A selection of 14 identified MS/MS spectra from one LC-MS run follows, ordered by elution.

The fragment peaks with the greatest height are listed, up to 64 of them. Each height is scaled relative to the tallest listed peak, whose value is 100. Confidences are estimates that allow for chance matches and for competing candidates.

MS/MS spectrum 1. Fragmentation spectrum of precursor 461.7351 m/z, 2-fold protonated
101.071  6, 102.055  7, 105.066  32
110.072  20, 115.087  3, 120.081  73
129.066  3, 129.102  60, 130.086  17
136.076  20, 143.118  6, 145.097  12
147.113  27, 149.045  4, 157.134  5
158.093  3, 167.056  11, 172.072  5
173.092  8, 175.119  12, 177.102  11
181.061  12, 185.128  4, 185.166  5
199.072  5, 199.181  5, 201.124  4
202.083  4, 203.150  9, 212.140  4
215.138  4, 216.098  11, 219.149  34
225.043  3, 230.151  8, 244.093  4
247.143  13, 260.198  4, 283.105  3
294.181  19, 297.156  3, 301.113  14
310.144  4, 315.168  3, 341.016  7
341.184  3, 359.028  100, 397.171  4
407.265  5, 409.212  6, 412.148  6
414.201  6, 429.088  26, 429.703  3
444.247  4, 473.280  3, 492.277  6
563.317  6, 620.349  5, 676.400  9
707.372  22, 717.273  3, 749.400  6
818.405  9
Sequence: SQGNELFK (highly likely, 90%)
Bonds covered: 4 of 7
Matched peaks: 120.081 imm. F; 129.102 y(1)-H2O; 147.113 y(1); 707.372 y(6); 294.181 y(2); 130.086 y(1)-NH3; 301.113 int GNE; 216.098 b(2); 818.405 y(7)-NH3; 102.055 imm. E; 409.212 y(7)-H2O²⁺; 414.201 int GNEL; 101.071 imm. Q; 407.265 y(3); 199.072 b(2)-NH3; 283.105 int GNE-H2O

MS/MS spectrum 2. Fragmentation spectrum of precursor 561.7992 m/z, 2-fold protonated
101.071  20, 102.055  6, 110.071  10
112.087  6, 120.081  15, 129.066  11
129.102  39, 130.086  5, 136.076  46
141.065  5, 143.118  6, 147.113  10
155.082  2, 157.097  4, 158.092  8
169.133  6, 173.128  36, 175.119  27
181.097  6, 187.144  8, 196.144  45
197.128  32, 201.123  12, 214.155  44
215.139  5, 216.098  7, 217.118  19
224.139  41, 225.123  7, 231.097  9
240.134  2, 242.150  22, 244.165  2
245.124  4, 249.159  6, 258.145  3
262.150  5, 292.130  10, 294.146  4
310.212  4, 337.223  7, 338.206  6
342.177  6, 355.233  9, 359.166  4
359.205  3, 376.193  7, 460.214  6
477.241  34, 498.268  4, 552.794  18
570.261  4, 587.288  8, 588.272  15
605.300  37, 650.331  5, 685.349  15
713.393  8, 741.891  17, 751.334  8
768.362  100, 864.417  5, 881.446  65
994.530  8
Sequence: QLIYQTNSR (almost certain, 99%)
Bonds covered: 8 of 8
Matched peaks: 768.362 y(6); 881.446 y(7); 136.076 imm. Y; 214.155 a(2); 224.139 b(2)-H2O; 605.300 y(5); 477.241 y(4); 175.119 y(1); 242.150 b(2); 101.071 a(1); 552.794 precursor-H2O²⁺; 588.272 y(5)-NH3; 292.130 int YQ; 355.233 b(3); 751.334 y(6)-NH3; 994.530 y(8); 158.092 y(1)-NH3; 587.288 y(5)-H2O; 337.223 b(3)-H2O; 225.123 b(2)-NH3; 376.193 y(3); 216.098 int TN; 338.206 b(3)-NH3; 112.087 imm. R-NH3; 460.214 y(4)-NH3; 262.150 y(2); 864.417 y(7)-NH3; 359.166 y(3)-NH3; 245.124 y(2)-NH3; 294.146 y(5)-H2O²⁺

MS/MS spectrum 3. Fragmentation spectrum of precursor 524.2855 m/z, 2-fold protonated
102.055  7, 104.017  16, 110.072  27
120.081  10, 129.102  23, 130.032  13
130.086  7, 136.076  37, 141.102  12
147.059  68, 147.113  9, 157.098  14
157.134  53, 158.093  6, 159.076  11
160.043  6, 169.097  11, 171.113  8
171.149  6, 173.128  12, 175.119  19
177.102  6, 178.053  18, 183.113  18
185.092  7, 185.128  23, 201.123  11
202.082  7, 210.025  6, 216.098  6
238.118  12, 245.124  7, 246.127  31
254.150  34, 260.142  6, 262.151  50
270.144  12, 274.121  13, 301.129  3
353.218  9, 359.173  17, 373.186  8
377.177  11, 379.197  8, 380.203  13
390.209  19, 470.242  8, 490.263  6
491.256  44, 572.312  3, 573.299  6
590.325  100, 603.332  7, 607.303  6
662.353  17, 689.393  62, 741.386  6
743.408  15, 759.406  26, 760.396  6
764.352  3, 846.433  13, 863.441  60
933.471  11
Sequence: ALC[+71.0371]VVTGASR (highly likely, 90%)
Matched peaks: 590.325 y(6); 689.393 y(7); 863.441 y(8); 157.134 a(2); 262.151 y(2); 491.256 y(5); 246.127 int C[+71.0371]V-CO; 185.128 b(2); 175.119 y(1); 390.209 y(4); 183.113 int VT-H2O; 359.173 b(3); 274.121 int C[+71.0371]V; 173.128 int VT-CO; 159.076 int TG; 201.123 int VT; 373.186 y(4)-NH3; 245.124 y(2)-NH3; 573.299 y(6)-NH3; 158.093 y(1)-NH3; 216.098 int GAS; 572.312 y(6)-H2O

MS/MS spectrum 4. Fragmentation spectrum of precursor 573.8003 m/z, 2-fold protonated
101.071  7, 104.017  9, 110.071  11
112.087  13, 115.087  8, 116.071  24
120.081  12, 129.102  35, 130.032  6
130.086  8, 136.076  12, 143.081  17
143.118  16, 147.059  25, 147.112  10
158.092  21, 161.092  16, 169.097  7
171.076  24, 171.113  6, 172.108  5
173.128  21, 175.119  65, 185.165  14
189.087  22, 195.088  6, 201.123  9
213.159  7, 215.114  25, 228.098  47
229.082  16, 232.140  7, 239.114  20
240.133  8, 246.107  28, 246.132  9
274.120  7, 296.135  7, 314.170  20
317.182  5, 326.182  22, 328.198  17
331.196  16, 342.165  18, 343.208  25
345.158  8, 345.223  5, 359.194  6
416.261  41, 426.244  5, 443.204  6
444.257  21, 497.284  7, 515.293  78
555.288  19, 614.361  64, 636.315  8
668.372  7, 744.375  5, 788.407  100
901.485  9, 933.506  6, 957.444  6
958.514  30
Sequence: STGLC[+71.0371]VATPAR (highly likely, 90%)
Matched peaks: 788.407 y(7); 515.293 y(5); 175.119 y(1); 614.361 y(6); 228.098 b(3)-H2O; 958.514 y(9); 246.107 b(3); 343.208 y(3); 171.076 b(2)-H2O; 326.182 y(3)-NH3; 189.087 b(2); 444.257 y(4); 158.092 y(1)-NH3; 161.092 a(2); 143.118 int GL-CO; 331.196 a(4); 112.087 imm. R-NH3; 901.485 y(8); 345.158 int GLC[+71.0371]; 274.120 int C[+71.0371]V; 169.097 int PA; 497.284 y(5)-H2O; 171.113 int GL; 359.194 b(4); 426.244 y(4)-H2O

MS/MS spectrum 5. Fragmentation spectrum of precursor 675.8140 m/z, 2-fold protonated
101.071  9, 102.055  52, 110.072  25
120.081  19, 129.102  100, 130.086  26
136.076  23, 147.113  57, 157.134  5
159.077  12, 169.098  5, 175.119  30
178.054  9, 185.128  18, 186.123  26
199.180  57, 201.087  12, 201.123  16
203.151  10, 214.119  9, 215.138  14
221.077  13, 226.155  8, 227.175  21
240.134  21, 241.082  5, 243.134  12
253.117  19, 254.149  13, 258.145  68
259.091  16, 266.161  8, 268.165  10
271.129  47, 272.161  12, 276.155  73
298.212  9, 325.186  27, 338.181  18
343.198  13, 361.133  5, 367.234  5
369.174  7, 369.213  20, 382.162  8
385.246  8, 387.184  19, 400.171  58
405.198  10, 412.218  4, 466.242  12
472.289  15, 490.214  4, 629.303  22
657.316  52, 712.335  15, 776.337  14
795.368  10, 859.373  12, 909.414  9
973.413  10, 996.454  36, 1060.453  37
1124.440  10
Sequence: LLSNM(+15.99)M(+15.99)YQYR (almost certain, 99%)
Bonds covered: 6 of 9
Matched peaks: 199.180 a(2); 1060.453 y(8)-CH4SO; 175.119 y(1); 136.076 imm. Y; 629.303 y(4); 227.175 b(2); 338.181 y(2); 776.337 y(5); 466.242 y(3); 859.373 y(6)-CH4SO; 1124.440 y(8); 973.413 y(7)-CH4SO; 101.071 imm. Q

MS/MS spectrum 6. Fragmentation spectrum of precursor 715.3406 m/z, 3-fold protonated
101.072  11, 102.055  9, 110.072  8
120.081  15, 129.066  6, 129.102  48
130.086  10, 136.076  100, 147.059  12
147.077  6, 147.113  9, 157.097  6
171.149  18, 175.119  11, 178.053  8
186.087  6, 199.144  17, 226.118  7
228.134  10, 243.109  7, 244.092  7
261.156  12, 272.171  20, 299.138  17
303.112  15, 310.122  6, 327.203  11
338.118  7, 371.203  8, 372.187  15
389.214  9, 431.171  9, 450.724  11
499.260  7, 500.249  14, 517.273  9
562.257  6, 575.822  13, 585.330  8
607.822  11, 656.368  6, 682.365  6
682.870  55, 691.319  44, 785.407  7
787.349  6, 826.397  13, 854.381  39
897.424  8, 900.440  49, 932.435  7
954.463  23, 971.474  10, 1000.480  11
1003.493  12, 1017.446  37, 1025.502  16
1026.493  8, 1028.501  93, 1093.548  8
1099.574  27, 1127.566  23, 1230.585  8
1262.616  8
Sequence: ISRVEAEDAGVYYC[+71.0371]QQNK (highly likely, 90%)
Matched peaks: 136.076 imm. Y; 1028.501 b(10); 900.440 b(8); 129.102 y(1)-H2O; 691.319 y(5); 854.381 y(6); 1017.446 y(7); 1099.574 a(11); 1127.566 b(11); 303.112 int C[+71.0371]Q; 372.187 y(3)-NH3; 500.249 y(4)-NH3; 261.156 y(2); 101.072 imm. Q; 450.724 b(8)²⁺; 228.134 int AGV; 971.474 b(9); 130.086 y(1)-NH3; 147.113 y(1); 431.171 int C[+71.0371]QQ; 102.055 imm. E; 389.214 y(3); 517.273 y(4); 371.203 y(3)-H2O; 585.330 b(5); 499.260 y(4)-H2O; 785.407 b(7); 338.118 int YC[+71.0371]; 244.092 int DAG; 243.109 int QN; 656.368 b(6); 129.066 int AG; 157.097 int GV; 310.122 int YC[+71.0371]-CO

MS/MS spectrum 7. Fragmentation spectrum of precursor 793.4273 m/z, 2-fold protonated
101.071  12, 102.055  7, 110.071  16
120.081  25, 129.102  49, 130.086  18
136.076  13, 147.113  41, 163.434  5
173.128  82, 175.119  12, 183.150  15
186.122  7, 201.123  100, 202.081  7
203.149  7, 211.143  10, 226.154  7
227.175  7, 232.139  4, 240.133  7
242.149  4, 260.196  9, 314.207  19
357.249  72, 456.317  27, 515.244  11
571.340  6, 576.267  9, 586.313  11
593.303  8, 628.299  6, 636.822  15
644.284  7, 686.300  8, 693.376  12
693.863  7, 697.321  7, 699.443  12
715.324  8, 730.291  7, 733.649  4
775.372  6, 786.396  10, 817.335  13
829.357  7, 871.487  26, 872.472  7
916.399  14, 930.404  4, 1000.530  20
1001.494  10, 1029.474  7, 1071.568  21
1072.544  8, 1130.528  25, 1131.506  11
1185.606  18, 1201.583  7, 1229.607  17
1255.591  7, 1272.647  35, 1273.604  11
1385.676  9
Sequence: SLLSNAEGDKDVPIK (almost certain, 99%)
Bonds covered: 12 of 14
Taxon: Sus scrofa
Matched peaks: 201.123 b(2); 173.128 a(2); 357.249 y(3); 129.102 y(1)-H2O; 147.113 y(1); 1272.647 y(12); 456.317 y(4); 871.487 y(8); 1130.528 b(11); 1071.568 y(10); 1000.530 y(9); 314.207 b(3); 130.086 y(1)-NH3; 1185.606 y(11); 1229.607 b(12); 183.150 int PI-CO; 636.822 y(12)²⁺; 693.376 y(13)²⁺; 699.443 y(6); 586.313 b(6); 211.143 int PI; 260.196 y(2); 593.303 y(11)²⁺; 102.055 imm. E; 227.175 int LL; 202.081 int SN; 571.340 y(5)

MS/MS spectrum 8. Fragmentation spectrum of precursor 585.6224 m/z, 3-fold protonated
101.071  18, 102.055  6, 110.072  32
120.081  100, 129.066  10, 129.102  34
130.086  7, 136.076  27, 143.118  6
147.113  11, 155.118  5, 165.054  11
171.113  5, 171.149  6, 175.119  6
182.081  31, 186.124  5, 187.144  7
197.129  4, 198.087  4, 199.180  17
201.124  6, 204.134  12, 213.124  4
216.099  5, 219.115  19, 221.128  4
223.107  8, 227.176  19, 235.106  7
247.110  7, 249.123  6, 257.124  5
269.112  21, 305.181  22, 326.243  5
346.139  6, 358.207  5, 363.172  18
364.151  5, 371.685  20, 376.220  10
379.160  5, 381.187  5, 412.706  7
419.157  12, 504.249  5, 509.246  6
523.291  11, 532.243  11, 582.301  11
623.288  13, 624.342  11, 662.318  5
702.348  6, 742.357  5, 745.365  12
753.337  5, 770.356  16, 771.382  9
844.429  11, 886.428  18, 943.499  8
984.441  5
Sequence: GSVHQNFVDFTFATGK (almost certain, 99%)
Bonds covered: 10 of 15
Taxon: Sus scrofa
Matched peaks: 120.081 imm. F; 129.102 y(1)-H2O; 110.072 imm. H; 305.181 y(3); 101.071 imm. Q; 886.428 y(8); 770.356 b(7); 623.288 b(6); 204.134 y(2); 523.291 y(5); 147.113 y(1); 376.220 y(4); 130.086 y(1)-NH3; 509.246 b(5); 249.123 int FT; 346.139 int DFT-H2O; 753.337 b(7)-NH3; 742.357 a(7); 364.151 int DFT; 381.187 b(4); 186.124 y(2)-H2O; 358.207 y(4)-H2O; 221.128 int FT-CO

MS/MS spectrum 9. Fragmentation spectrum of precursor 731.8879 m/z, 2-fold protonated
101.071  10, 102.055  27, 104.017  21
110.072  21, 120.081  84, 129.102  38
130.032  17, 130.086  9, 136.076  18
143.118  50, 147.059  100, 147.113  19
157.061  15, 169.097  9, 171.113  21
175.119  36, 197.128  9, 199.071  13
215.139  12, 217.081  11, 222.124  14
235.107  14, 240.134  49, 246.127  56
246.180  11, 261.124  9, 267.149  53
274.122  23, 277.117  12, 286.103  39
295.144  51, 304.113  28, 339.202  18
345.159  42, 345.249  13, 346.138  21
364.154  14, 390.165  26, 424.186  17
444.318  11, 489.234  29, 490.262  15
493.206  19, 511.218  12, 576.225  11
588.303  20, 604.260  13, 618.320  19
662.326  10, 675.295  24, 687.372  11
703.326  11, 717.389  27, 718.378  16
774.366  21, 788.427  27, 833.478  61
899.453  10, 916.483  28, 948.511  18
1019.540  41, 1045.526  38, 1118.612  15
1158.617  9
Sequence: GIC[+71.0371]VADPYEVVVK (highly likely, 90%)
Matched peaks: 833.478 y(7); 143.118 a(2); 345.159 b(3); 1019.540 y(9); 129.102 y(1)-H2O; 489.234 int PYEV; 102.055 imm. E; 390.165 int PYE; 171.113 b(2); 588.303 int PYEVV; 147.113 y(1); 136.076 imm. Y; 948.511 y(8); 1118.612 y(10); 345.249 y(3); 246.180 y(2); 444.318 y(4); 687.372 int PYEVVV; 130.086 y(1)-NH3
Likely co-fragmented peptide: SSEIEQAVQSLDR, 2+, precursor 731.36. Ions: 175.119 y(1); 304.113 b(3); 490.262 y(4); 618.320 y(5); 717.389 y(6); 788.427 y(7); 916.483 y(8); 1045.526 y(9); 1158.617 y(10)

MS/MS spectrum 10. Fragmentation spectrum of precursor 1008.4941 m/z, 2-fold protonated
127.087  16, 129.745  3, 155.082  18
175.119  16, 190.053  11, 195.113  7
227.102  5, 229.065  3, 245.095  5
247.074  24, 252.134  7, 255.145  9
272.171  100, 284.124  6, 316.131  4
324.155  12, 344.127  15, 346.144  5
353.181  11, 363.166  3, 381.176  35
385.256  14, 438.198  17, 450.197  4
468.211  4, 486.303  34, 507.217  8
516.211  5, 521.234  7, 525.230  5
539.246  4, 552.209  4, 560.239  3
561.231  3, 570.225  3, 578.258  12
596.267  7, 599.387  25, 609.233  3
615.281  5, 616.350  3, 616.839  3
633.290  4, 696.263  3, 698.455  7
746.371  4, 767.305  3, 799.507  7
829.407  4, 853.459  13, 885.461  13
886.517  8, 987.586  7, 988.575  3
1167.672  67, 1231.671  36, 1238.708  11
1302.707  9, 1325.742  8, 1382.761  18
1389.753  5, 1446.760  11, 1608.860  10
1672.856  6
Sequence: (+42.01)-M(+15.99)GPPEGSAPM(+15.99)TSTVITIPR (almost certain, 99%)
Bonds covered: 14 of 18
Matched peaks: 272.171 y(2); 1167.672 y(11)-CH4SO; 1231.671 y(11); 381.176 int GPPE; 486.303 y(4); 599.387 y(5); 247.074 b(2); 155.082 int GP; 1382.761 y(14)-CH4SO; 175.119 y(1); 127.087 int GP-CO; 344.127 b(3); 385.256 y(3); 885.461 y(17)²⁺; 853.459 y(17)-CH4SO²⁺; 324.155 int PPE; 190.053 b(1); 1446.760 y(14); 1238.708 y(12)-CH4SO; 1608.860 y(16)-CH4SO; 255.145 y(2)-NH3; 1302.707 y(12); 1325.742 y(13)-CH4SO; 698.455 y(6); 195.113 int PP; 799.507 y(7); 987.586 y(9); 252.134 int GPP; 1672.856 y(16); 284.124 int PEG; 346.144 int PM(+15.99)T; 227.102 int PE; 245.095 int PM(+15.99); 468.211 int PPEGS; 316.131 a(3); 633.290 int PM(+15.99)TSTV; 539.246 int PPEGSA; 552.209 b(5)-H2O; 570.225 b(5); 767.305 b(8)-H2O; 229.065 b(2)-H2O; 609.233 b(6)-H2O; 696.263 b(7)-H2O

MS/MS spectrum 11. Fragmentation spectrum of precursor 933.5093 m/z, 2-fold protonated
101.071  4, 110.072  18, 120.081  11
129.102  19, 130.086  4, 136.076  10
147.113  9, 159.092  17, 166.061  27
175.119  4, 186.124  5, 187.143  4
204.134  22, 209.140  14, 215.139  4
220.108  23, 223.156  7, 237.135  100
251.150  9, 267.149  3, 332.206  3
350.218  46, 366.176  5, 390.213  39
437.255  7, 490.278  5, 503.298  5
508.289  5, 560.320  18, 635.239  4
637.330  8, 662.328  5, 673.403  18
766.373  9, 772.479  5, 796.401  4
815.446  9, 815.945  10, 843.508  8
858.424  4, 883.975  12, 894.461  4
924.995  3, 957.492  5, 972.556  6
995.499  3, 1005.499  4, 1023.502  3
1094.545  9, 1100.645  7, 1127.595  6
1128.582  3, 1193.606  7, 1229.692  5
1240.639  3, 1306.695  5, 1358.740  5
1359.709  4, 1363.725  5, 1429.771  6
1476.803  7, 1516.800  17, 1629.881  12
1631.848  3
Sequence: VHLSAEEKEAVLGLWGK (almost certain, 99%)
Bonds covered: 16 of 16
Matched peaks: 237.135 b(2); 350.218 b(3); 390.213 y(3); 204.134 y(2); 129.102 y(1)-H2O; 673.403 y(6); 110.072 imm. H; 560.320 y(5); 159.092 imm. W; 1516.800 y(14); 209.140 a(2); 883.975 y(16)²⁺; 1629.881 y(15); 815.945 y(15)²⁺ iso1; 815.446 y(15)²⁺; 766.373 b(7); 147.113 y(1); 251.150 int HL; 1094.545 b(10); 843.508 y(8); 637.330 b(6); 223.156 int HL-CO; 1100.645 y(10); 1193.606 b(11); 1476.803 b(14); 437.255 b(4); 972.556 y(9); 1429.771 y(13); 1229.692 y(11); 503.298 y(4); 508.289 b(5); 1363.725 b(13); 1306.695 b(12); 490.278 b(5)-H2O; 1358.740 y(12); 772.479 y(7); 186.124 y(2)-H2O; 894.461 b(8); 130.086 y(1)-NH3; 1005.499 b(9)-H2O; 924.995 precursor-NH3²⁺; 1023.502 b(9); 332.206 b(3)-H2O

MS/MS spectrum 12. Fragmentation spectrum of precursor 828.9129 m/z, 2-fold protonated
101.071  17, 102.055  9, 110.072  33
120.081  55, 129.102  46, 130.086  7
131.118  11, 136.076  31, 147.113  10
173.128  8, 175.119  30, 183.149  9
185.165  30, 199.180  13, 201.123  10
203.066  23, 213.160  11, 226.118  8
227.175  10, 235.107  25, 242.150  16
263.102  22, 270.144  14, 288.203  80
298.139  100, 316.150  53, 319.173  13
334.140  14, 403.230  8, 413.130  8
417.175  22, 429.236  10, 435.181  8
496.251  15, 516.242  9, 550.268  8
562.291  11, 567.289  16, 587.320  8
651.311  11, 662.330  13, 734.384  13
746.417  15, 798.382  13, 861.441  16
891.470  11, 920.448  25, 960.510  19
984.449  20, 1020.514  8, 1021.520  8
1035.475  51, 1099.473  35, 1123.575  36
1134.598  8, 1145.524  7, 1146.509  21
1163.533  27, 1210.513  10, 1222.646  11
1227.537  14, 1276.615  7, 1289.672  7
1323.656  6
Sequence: DFATVYVDAIKDSGR (almost certain, 99%)
Bonds covered: 10 of 14
Matched peaks: 120.081 imm. F; 1123.575 y(10); 136.076 imm. Y; 175.119 y(1); 235.107 a(2); 417.175 b(4)-H2O; 263.102 b(2); 960.510 y(9); 861.441 y(8); 746.417 y(7); 334.140 b(3); 319.173 y(3); 562.291 y(5); 1222.646 y(11); 516.242 b(5)-H2O
Likely co-fragmented peptide: DSLLQDGEFTM(+15.99)DLR, 2+, precursor 828.38. Ions: 203.066 b(2); 288.203 y(2); 316.150 b(3); 403.230 y(3); 429.236 b(4); 550.268 y(4); 651.311 y(5); 798.382 y(6); 984.449 y(8); 1099.473 y(9); 1227.537 y(10)

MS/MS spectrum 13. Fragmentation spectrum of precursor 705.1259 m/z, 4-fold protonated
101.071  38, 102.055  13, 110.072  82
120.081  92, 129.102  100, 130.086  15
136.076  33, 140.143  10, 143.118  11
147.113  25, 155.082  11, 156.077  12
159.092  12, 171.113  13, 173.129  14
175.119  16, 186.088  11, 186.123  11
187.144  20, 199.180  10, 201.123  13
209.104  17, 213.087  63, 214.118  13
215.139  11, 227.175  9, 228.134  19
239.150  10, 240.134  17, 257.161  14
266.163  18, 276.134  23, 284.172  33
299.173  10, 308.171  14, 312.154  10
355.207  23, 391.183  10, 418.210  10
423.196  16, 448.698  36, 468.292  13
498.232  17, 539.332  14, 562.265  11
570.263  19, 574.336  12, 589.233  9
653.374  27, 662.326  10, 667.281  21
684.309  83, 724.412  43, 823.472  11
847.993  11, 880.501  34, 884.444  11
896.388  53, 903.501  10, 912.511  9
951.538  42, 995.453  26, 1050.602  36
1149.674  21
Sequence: LGHDFNPDVQAAFQKVVAGVANALAHK (almost certain, 99%)
Bonds covered: 21 of 26
Matched peaks: 129.102 y(1)-H2O; 120.081 imm. F; 684.309 b(6); 110.072 imm. H; 213.087 int PD; 896.388 b(8); 724.412 y(7); 951.538 y(10); 101.071 imm. Q; 1050.602 y(11); 448.698 b(8)²⁺; 880.501 y(9); 284.172 y(2); 653.374 y(6); 995.453 b(9); 147.113 y(1); 276.134 int FQ; 355.207 y(3); 1149.674 y(12); 667.281 b(6)-NH3; 570.263 b(5); 228.134 int VQ; 266.163 y(2)-H2O; 498.232 b(9)²⁺; 209.104 int AH; 423.196 b(4); 130.086 y(1)-NH3; 257.161 int QK; 539.332 y(5); 308.171 b(3); 171.113 b(2); 468.292 y(4); 884.444 b(16)²⁺; 562.265 b(10)²⁺; 847.993 y(17)²⁺; 143.118 a(2); 186.088 int AN; 823.472 y(8); 391.183 b(7)²⁺; 312.154 int PDV; 418.210 int QAAF; 299.173 int VQA; 903.501 y(18)-NH3²⁺

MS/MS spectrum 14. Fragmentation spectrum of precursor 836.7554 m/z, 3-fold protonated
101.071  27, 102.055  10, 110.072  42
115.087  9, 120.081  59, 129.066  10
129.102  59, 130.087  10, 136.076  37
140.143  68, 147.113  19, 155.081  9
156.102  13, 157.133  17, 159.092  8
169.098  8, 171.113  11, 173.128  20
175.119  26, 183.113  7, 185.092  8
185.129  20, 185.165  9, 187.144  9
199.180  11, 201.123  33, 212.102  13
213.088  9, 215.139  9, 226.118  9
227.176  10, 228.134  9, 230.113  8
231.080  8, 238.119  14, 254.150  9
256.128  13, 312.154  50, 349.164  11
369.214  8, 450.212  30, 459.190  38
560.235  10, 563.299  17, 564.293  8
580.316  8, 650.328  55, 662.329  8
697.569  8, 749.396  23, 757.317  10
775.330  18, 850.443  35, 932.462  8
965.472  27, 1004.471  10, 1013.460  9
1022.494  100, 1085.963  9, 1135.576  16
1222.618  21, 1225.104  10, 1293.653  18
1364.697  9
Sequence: AIQM[+15.9949]TQSPASLAASLGDTVSITC[+71.0371]R (highly likely, 90%)
Matched peaks: 1022.494 y(9); 650.328 y(5); 850.443 y(7); 450.212 y(3); 965.472 y(8); 101.071 imm. Q; 175.119 y(1); 749.396 y(6); 1222.618 y(11); 185.129 b(2); 1293.653 y(12); 157.133 a(2); 563.299 y(4); 1135.576 y(10); 238.119 int SPA-H2O; 256.128 int SPA; 212.102 int AAS-H2O; 349.164 y(2); 1004.471 y(9)-H2O; 1364.697 y(13); 369.214 int PASL; 230.113 int AAS

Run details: Derived from Sus scrofa domesticus. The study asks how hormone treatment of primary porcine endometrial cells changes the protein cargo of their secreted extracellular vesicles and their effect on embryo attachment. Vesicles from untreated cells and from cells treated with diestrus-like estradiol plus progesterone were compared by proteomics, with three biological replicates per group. Sample details: strain: primary endometrial cells; material: extracellular vesicles from cell culture medium; medium: DMEM without fetal bovine serum. Digestion enzyme: trypsin. Data were collected on Q Exactive.